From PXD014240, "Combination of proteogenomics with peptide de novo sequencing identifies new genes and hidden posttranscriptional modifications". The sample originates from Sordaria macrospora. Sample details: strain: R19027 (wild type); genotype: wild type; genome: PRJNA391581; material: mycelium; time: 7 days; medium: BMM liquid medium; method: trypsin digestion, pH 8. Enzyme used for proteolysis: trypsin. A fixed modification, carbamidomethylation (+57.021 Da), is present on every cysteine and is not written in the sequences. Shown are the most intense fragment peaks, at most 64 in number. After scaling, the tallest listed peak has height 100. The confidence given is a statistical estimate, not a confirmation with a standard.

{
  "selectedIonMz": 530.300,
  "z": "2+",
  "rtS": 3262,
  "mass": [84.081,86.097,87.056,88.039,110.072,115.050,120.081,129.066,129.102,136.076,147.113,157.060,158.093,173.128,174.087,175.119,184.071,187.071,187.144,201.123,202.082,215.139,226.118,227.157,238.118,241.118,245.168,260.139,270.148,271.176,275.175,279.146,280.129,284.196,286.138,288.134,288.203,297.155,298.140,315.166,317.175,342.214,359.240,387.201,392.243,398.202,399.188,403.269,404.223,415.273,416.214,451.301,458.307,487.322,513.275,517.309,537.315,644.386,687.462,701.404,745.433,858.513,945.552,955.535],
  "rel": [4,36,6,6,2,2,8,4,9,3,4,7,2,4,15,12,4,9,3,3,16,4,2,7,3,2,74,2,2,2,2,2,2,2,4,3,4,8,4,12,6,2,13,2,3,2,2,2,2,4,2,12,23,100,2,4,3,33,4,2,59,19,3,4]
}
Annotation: y1 +R (175.119); y2 +L (288.203); y3 +A (359.240); y4 +V (458.307); y5 +W (644.386); y6 +T (745.433); y7 +L (858.513); y8 +S (945.552); b2 +NS (202.082); b3 +L (315.166); b4 +T (416.214); y1-NH3 (158.093); y2-NH3 (271.176); y3-NH3 (342.214); b2-H2O (184.071); b3-H2O (297.155); b3-NH3 (298.140); b4-H2O (398.202); b4-NH3 (399.188); a1 (87.056); a2 (174.087); int(SL-CO) (173.128); int(LT-CO) (187.144); int(SL) (201.123); int(LT) (215.139); int(TW-CO) (260.139); int(VAL) (284.196); int(TW) (288.134); int(TWV) (387.201); imm. L/I (86.097)
First choice: NSLTWVALR
Confidence: 0.99
Elemental formula: C48H78N14O13 | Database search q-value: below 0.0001 | Measured neutral mass: 1058.585 Da | Order not fixed by the main ion series: none